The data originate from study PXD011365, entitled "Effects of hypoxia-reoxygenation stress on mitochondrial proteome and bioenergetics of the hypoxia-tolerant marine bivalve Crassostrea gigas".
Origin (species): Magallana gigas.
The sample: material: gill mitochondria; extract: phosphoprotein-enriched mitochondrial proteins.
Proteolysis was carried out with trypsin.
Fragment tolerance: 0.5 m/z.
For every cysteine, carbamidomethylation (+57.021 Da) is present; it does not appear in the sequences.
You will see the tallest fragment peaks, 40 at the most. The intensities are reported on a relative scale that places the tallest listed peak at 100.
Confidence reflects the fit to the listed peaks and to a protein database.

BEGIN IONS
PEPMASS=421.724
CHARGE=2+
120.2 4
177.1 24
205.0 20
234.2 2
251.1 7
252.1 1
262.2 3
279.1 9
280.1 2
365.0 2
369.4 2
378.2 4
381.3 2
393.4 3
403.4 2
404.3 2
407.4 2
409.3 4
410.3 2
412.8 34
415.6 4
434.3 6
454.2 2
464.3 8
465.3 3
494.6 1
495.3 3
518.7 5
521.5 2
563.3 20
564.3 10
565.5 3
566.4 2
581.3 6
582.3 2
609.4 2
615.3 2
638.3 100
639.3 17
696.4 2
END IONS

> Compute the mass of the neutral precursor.
841.433 Da, the result of (m/z minus 1.00728) times 2.

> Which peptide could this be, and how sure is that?
GFGFSLSK
Estimated confidence: near certain, 99%
Competing matches: n/a

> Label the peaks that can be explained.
[(434.3, "y4"), (638.3, "y6"), (393.4, "y7²⁺"), (205.0, "b2"), (262.2, "b3"), (409.3, "b4"), (609.4, "b6"), (696.4, "b7"), (563.3, "y5-H2O"), (177.1, "a2"), (412.8, "precursor-H2O²⁺"), (120.2, "immonium F"), (639.3, "y6 13C")]

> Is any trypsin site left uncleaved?
It has none.